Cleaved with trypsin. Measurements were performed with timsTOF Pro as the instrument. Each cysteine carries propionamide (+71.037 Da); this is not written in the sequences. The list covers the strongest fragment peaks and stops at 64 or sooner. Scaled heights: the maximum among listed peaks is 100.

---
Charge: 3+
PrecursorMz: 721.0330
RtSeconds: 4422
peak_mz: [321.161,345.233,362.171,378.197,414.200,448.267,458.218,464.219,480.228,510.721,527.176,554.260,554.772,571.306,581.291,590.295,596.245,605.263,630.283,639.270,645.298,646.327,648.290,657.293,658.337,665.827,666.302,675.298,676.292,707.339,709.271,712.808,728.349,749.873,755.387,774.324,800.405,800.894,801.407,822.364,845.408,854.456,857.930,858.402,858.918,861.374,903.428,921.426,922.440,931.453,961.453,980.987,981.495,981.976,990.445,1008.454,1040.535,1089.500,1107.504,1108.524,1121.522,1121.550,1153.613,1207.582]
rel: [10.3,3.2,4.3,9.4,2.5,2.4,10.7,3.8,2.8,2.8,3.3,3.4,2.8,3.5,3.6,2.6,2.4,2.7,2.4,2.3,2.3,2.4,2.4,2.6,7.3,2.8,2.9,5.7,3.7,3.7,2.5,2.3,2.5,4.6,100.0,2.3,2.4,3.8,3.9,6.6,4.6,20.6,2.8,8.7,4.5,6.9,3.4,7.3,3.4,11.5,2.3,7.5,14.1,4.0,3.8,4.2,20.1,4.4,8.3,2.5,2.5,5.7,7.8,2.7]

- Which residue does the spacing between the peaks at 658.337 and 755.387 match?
  The spacing of 97.050 matches proline (P), whose residue mass is 97.053.

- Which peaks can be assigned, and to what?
  - y2, 321.161
- internal-VFD, 362.171
- y6^2, 378.197
- y3, 458.218
- y4, 571.306
- y5, 658.337
- y13^2, 749.873
- y6, 755.387
- y14^2, 800.405
- y7, 854.456
- y15^2, 857.930
- y16-18^2, 922.440
- y16^2, 931.453
- y17^2, 980.987
- y17^2 isotope, 981.495
- b10-18, 990.445
- b10, 1008.454
- y8, 1040.535
- b11, 1121.550
- y9, 1153.613

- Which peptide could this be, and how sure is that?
  - TVVFDTGSSNLWVPSIHCK, firm, 99%

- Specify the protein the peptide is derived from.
  Cathepsin D (CTSD, P07339), residues 93 to 111.

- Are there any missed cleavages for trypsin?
  There are none.

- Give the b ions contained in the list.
  b10 and b11.